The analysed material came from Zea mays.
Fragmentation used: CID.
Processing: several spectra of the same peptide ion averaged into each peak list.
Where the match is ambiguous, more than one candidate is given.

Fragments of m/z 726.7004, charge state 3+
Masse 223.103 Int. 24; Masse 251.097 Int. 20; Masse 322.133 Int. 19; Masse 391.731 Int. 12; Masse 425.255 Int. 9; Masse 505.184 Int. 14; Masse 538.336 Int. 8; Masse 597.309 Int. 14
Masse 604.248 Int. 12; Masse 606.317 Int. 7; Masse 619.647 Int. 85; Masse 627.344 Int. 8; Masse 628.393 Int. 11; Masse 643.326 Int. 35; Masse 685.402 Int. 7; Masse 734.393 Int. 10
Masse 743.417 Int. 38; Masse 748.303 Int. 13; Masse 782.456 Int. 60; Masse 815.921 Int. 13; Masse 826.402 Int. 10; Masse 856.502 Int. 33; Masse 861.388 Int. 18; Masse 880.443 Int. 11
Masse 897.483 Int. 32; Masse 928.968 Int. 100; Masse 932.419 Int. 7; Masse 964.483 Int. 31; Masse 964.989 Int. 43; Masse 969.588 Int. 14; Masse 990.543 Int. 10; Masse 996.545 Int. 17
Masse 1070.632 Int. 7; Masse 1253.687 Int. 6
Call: SYAPEYDVSGIVDPFLHIR - confident, 99%
Modified residues: none | Calculated mass: 2177.0793 Da | Explained intensity: 76% | Bond coverage: 12 of 18
Peak annotations: 223.103 a2 | 251.097 b2 | 322.133 b3 | 391.731 y6++ | 425.255 y3 | 505.184 int PEYD | 538.336 y4 | 604.248 int PEYDV | 619.647 y16+++ | 627.344 y11++ | 643.326 y17+++ | 685.402 y5 | 734.393 y13++ | 782.456 y6 | 815.921 y14++ | 880.443 y15++ | 897.483 y7 | 928.968 y16++ | 964.483 y17++ | 964.989 y17++ isotope | 996.545 y8 | 1253.687 y11